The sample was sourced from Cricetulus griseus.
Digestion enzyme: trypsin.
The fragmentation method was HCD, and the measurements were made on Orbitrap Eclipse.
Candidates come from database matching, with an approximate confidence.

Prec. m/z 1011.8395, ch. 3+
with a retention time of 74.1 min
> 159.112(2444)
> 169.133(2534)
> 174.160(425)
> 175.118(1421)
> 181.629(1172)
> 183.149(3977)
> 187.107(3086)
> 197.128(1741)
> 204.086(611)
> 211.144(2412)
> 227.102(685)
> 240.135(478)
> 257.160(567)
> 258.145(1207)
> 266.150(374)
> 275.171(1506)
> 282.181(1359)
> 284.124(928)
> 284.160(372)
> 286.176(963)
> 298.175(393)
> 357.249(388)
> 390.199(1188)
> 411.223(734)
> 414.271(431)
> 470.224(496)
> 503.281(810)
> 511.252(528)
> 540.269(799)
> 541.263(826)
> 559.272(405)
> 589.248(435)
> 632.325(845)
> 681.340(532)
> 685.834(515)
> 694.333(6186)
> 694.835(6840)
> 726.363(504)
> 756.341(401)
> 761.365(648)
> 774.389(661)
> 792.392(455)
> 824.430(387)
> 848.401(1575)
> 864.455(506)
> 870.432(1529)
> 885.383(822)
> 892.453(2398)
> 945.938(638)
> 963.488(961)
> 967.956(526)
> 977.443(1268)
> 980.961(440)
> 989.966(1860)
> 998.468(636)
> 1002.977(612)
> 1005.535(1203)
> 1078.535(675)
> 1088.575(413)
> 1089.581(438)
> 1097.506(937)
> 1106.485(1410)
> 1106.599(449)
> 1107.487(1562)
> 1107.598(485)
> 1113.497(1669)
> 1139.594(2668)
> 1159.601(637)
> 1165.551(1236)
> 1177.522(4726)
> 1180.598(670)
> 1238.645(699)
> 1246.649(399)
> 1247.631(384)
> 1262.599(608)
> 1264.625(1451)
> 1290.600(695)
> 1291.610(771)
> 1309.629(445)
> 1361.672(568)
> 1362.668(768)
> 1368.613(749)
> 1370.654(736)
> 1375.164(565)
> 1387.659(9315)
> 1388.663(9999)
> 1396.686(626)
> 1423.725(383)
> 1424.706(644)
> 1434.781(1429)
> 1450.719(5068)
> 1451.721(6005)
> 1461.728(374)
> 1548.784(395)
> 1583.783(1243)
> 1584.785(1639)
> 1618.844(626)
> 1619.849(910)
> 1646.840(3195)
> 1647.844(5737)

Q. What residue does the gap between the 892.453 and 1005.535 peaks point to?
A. The two peaks differ by 113.082; this matches leucine or isoleucine (L/I), residue mass 113.084.

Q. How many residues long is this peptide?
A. 29 residues in total.

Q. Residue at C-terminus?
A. The residue is lysine (K).

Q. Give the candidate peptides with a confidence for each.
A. SVVSDAPVHITASGEPVPIAEESEELDQK (99%)

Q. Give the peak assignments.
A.
y2 +QK	275.171
y3 +D	390.199
y4 +L	503.281
y5 +E	632.325
y6 +E	761.365
y7 +S	848.401
y8 +E	977.443
y9 +E	1106.485
y10 +A	1177.522
y11 +I	1290.600
y12 +P	1387.659
y12++	694.333
y14 +PV	1583.783
y14++	792.392
b2 +SV	187.107
b3 +V	286.176
b6 +SDA	559.272
b9 +PVH	892.453
b10 +I	1005.535
b15	1450.719
b16++ +P	774.389
b17 +V	1646.840
y2-H2O	257.160
y2-NH3	258.145
y24-H2O++	1264.625
b5-H2O	470.224
b6-H2O	541.263
b11-H2O	1088.575
b12-H2O	1159.601
b13-H2O	1246.649
a2	159.112
a9	864.455
a17	1618.844
internal-PV-CO	169.133
internal-PI-CO	183.149
internal-PV	197.128
internal-PI	211.144
internal-EP	227.102
internal-PIA	282.181
internal-DAP	284.124
internal-PIAE	411.223
internal-PIAEE	540.269
y12++ isotope	694.835
b11-H2O isotope	1089.581
y9 isotope	1107.487
y11 isotope	1291.610
y12 isotope	1388.663
b15 isotope	1451.721
y14 isotope	1584.785
a17 isotope	1619.849
b17 isotope	1647.844

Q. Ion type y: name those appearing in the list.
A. y2, y3, y4, y5, y6, y7, y8, y9, y10, y11, y12 and y14.

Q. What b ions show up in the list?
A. b2, b3, b6, b9, b10, b15, b16 and b17.

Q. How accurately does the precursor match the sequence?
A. With a calculated m/z of 1011.8348, the error comes to +4.6 ppm.

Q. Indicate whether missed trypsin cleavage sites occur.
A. It has none.